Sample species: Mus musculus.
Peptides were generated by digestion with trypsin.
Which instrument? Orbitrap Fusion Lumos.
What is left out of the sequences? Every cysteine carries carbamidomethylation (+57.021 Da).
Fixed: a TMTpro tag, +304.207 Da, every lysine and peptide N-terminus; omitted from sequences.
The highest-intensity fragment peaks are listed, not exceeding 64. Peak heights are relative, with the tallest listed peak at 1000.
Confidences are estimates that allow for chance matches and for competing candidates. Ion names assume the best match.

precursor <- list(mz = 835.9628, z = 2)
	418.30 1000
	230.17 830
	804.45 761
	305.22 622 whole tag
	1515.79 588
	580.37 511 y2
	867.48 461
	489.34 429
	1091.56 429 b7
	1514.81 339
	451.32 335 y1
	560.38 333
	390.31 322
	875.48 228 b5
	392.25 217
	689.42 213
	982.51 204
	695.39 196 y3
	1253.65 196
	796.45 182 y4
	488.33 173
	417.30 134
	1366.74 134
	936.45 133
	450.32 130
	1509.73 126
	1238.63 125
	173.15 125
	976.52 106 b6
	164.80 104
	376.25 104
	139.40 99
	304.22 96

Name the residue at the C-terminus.
K (lysine).

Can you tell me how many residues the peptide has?
9 residues.

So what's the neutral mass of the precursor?
Applying (m/z − 1.00728) × 2 yields 1669.911 Da.

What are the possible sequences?
HQGTFTDEK
Match confidence: 90%

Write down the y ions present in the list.
y1, y2, y3 and y4.

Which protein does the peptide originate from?
SWI/SNF complex subunit SMARCC1 (Smarcc1, P97496), residues 190 to 198.

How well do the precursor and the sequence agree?
Expected m/z 835.9533; deviation +11.3 ppm.

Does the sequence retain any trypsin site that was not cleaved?
No site was missed.